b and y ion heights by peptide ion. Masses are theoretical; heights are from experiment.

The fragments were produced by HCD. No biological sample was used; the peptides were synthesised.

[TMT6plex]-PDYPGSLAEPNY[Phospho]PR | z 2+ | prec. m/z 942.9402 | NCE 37
    175.119   6 = y1
    272.172   12 = y2
    442.250   100 = b2
    515.201   4 = y3
    605.313   21 = b3
    702.366   2 = b4
    726.297   40 = y5
    759.387   3 = b5
    846.419   8 = b6
    855.340   2 = y6
    926.377   4 = y7
    959.504   7 = b7
    1030.541   6 = b8
    1039.461   2 = y8
    1126.493   2 = y9
    1159.583   10 = b9
    1183.514   7 = y10
    1280.567   8 = y11
    1443.630   4 = y12
    1710.761   1 = b13

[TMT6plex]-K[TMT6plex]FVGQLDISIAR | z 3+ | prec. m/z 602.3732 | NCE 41
    175.119   48 = y1
    246.156   5 = y2
    294.218   21 = b1++
    359.240   4 = y3
    367.752   30 = b2++
    417.286   17 = b3++
    445.797   14 = b4++
    446.272   10 = y4
    509.826   37 = b5++
    559.356   62 = y5
    566.368   10 = b6++
    587.428   8 = b1
    623.882   100 = b7++
    674.383   16 = y6
    680.424   13 = b8++
    723.940   15 = b9++
    734.497   3 = b2
    787.467   10 = y7
    833.565   3 = b3
    890.586   3 = b4
    915.526   5 = y8
    972.547   27 = y9
    1018.645   4 = b5
    1071.616   10 = y10
    1218.684   12 = y11
    1246.756   4 = b7

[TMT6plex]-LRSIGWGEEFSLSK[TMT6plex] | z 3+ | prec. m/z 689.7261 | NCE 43
    250.181   12 = b2++
    293.697   9 = b3++
    343.254   10 = b1
    350.239   2 = b4++
    376.276   49 = y1
    378.750   9 = b5++
    463.308   100 = y2
    471.790   9 = b6++
    499.355   5 = b2
    500.301   13 = b7++
    564.822   41 = b8++
    576.392   31 = y3
    586.387   3 = b3
    629.343   33 = b9++
    663.424   38 = y4
    699.471   2 = b4
    702.877   6 = b10++
    746.393   5 = b11++
    756.493   6 = b5
    810.492   11 = y5
    939.535   4 = y6
    942.572   2 = b6
    999.594   4 = b7
    1125.599   2 = y8
    1128.636   6 = b8
    1257.679   5 = b9

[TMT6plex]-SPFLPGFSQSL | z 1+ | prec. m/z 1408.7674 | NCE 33
    317.202   33 = b1
    347.193   1 = y3
    414.255   2 = b2
    434.225   1 = y4
    561.323   61 = b3
    581.293   1 = y5
    674.407   100 = b4
    735.367   58 = y7
    771.460   2 = b5
    828.482   8 = b6
    848.451   8 = y8
    975.550   8 = b7
    1062.582   4 = b8
    1092.572   7 = y10
    1190.641   4 = b9
    1277.673   3 = b10

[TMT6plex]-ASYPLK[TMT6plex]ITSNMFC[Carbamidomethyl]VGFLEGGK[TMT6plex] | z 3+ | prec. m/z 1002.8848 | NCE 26
    376.276   11 = y1
    490.319   41 = y3
    551.303   15 = b3
    559.852   14 = b6++
    616.394   26 = b7++
    619.361   35 = y4
    666.918   27 = b8++
    710.434   11 = b9++
    732.445   32 = y5
    767.456   19 = b10++
    832.976   39 = b11++
    879.514   21 = y6
    906.510   62 = b12++
    936.535   81 = y7
    986.525   76 = b13++
    1035.604   40 = y8
    1036.060   100 = b14++
    1064.570   36 = b15++
    1138.105   53 = b16++
    1194.647   60 = b17++
    1195.634   30 = y9
    1228.676   49 = y18++
    1259.168   71 = b18++
    1287.679   12 = b19++
    1342.703   22 = y10
    1353.724   26 = y20++
    1473.743   12 = y11

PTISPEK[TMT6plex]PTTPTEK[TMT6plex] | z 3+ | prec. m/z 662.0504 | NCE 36
    199.108   49 = b2
    312.192   9 = b3
    352.213   10 = y4++
    376.276   22 = y1
    399.224   12 = b4
    402.737   2 = y5++
    491.792   3 = b7++
    501.787   2 = y7++
    505.318   11 = y2
    606.366   13 = y3
    641.366   5 = b10++
    680.416   27 = y8++
    703.419   69 = y4
    744.937   8 = y9++
    793.464   100 = y10++
    804.466   12 = y5
    836.980   66 = y11++
    893.522   25 = y12++
    905.514   8 = y6
    944.046   17 = y13++
    982.577   6 = b7
    1002.567   53 = y7
    1281.725   2 = b10

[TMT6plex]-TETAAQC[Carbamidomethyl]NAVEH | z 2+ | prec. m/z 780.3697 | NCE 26
    156.077   100 = y1
    285.119   66 = y2
    331.218   4 = b1
    384.188   18 = y3
    455.225   8 = y4
    460.260   6 = b2
    561.308   4 = b3
    569.268   4 = y5
    632.345   9 = b4
    703.382   11 = b5
    729.298   5 = y6
    831.441   17 = b6
    857.357   2 = y7
    928.394   2 = y8
    991.472   4 = b7
    999.431   1 = y9
    1100.479   2 = y10
    1105.515   5 = b8
    1176.552   16 = b9
    1229.521   1 = y11
    1275.620   31 = b10
    1404.663   30 = b11

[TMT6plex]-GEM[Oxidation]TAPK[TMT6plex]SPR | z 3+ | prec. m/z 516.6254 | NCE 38
    175.119   24 = y1
    272.172   14 = y2
    287.192   5 = b1
    359.204   5 = y3
    407.261   24 = y5++
    416.234   22 = b2
    442.779   100 = y6++
    493.303   23 = y7++
    563.270   4 = b3
    566.821   7 = y8++
    595.336   7 = b7++
    638.852   8 = b8++
    687.379   4 = b9++
    735.354   4 = b5
    813.514   11 = y5

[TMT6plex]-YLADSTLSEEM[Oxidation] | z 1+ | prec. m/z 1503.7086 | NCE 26
    295.096   1 = y2
    393.234   12 = b1
    506.318   19 = b2
    511.170   2 = y4
    577.355   24 = b3
    692.382   97 = b4
    779.414   22 = b5
    880.461   49 = b6
    993.545   88 = b7
    998.398   2 = y9
    1080.578   47 = b8
    1111.482   4 = y10
    1209.620   64 = b9
    1338.663   100 = b10

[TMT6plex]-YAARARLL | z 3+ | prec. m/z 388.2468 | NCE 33
    132.102   26 = y1
    245.186   12 = y2
    314.716   3 = y5++
    346.208   32 = b4++
    381.727   7 = b5++
    385.753   22 = y7++
    393.234   84 = b1
    401.287   12 = y3
    459.777   10 = b6++
    464.271   100 = b2
    472.324   69 = y4
    516.319   4 = b7++
    535.308   30 = b3

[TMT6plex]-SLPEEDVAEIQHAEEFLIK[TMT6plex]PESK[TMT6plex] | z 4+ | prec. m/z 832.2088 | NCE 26
    689.403   50 = y4
    839.495   50 = y10++
    875.014   50 = y11++
    879.811   100 = b19+++
    943.543   50 = y12++